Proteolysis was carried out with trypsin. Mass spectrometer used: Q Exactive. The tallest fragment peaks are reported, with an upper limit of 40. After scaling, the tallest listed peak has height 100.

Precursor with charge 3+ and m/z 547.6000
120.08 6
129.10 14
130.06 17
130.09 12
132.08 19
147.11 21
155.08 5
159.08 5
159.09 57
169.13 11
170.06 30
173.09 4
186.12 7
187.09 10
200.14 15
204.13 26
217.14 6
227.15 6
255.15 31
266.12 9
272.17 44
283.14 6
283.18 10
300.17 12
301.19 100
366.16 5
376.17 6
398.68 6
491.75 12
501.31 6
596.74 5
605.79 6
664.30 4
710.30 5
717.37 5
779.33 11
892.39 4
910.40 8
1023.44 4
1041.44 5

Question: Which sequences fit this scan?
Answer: WLMPMHQTDSLPGK
Confidence: very strong, 99%

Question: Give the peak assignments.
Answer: y1 = 147.11, y2 = 204.13, y3 = 301.19, y5 = 501.31, y7 = 717.37, y9++ = 491.75, b2 = 300.17, b6++ = 398.68, y1-H2O = 129.10, y1-NH3 = 130.09, y2-H2O = 186.12, y3-H2O = 283.18, a2 = 272.17, int(PG) = 155.08, int(HQ) = 266.12, int(PMH) = 366.16, Imm-W = 159.09

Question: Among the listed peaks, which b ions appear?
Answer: b2 and b6.

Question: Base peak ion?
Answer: The m/z 301.19 peak is y3, meaning the last 3 residues (PGK), charge 1+.